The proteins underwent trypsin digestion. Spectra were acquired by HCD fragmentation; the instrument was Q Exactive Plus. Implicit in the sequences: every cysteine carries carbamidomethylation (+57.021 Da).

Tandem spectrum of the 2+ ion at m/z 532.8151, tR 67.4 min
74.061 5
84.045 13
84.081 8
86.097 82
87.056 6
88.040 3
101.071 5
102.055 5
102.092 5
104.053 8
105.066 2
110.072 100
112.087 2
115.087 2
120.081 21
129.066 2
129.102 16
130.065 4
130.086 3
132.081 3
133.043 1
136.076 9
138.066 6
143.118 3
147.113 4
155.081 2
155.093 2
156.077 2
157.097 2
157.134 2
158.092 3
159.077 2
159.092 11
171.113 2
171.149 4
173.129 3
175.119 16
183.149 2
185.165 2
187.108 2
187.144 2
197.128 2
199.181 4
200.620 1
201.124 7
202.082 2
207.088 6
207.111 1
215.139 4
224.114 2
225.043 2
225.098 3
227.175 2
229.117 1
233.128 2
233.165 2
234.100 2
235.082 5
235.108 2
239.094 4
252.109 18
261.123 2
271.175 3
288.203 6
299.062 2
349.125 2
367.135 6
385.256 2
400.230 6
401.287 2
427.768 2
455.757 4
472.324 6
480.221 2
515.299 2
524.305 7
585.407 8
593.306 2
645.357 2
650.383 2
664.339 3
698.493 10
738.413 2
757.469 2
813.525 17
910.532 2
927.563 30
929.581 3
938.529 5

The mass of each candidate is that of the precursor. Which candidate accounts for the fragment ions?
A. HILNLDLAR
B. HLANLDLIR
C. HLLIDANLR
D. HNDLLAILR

Option D. How many b and y ions does each candidate match? 2 for A, 5 for B, 3 for C and 13 for D.

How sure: 0.99
Identified fragments: imm. H = 110.072; imm. L/I = 86.097; y8+ = 927.563; b2+ = 252.109; y7+ = 813.525; y1+ = 175.119; y6+ = 698.493; y5+ = 585.407; int DL-CO = 201.124; precursor-NH3++ = 524.305; y2+ = 288.203; imm. N = 87.056; b3+ = 367.135; y4+ = 472.324; b2-NH3+ = 235.082; int LL-CO = 199.181; y2-NH3+ = 271.175; b6+ = 664.339; y1-NH3+ = 158.092; imm. D = 88.040; b3-H2O+ = 349.125; b4+ = 480.221; y8-NH3+ = 910.532; a2+ = 224.114; b5+ = 593.306; imm. R-NH3 = 112.087; int LL = 227.175; b2-H2O+ = 234.100; y3+ = 401.287; int DL = 229.117